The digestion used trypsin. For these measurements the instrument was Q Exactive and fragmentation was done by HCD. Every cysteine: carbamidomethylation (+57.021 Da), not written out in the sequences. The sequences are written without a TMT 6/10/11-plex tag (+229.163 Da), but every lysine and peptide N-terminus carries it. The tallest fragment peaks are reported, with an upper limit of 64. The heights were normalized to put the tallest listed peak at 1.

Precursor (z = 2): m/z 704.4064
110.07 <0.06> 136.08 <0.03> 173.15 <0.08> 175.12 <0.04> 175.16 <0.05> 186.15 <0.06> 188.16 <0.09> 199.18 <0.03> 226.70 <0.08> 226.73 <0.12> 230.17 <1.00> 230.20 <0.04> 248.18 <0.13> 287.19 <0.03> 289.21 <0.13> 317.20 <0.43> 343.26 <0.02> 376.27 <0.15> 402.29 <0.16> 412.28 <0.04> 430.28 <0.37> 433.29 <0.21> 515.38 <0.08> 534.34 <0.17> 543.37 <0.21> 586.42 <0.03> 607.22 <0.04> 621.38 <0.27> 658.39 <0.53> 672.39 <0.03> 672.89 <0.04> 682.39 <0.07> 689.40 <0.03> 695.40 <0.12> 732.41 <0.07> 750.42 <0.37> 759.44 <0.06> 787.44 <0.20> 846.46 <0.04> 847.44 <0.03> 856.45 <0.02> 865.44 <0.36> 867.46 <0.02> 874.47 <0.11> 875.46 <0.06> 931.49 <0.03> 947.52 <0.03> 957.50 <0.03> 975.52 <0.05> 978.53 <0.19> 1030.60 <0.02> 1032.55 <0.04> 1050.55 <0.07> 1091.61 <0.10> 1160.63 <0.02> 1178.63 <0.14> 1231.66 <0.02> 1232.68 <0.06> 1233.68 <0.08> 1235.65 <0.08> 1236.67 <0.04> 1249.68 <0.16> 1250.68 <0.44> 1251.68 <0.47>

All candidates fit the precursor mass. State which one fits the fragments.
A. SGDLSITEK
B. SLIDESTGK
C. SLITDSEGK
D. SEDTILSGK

The answer is B, SLIDESTGK.

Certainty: firm, 99%
Peak assignments:
| m/z | ion |
|---|---|
| 376.27 | y1 |
| 433.29 | y2 |
| 534.34 | y3 |
| 621.38 | y4 |
| 750.42 | y5 |
| 865.44 | y6 |
| 978.53 | y7 |
| 1091.61 | y8 |
| 317.20 | b1 |
| 430.28 | b2 |
| 543.37 | b3 |
| 658.39 | b4 |
| 787.44 | b5 |
| 874.47 | b6 |
| 975.52 | b7 |
| 732.41 | y5-18 |
| 847.44 | y6-18 |
| 412.28 | b2-18 |
| 957.50 | b7-18 |
| 289.21 | a1 |
| 402.29 | a2 |
| 515.38 | a3 |
| 759.44 | a5 |
| 846.46 | a6 |
| 947.52 | a7 |
| 695.40 | precursor-18^2 |
| 230.17 | cleaved tag |
| 875.46 | b6 iso1 |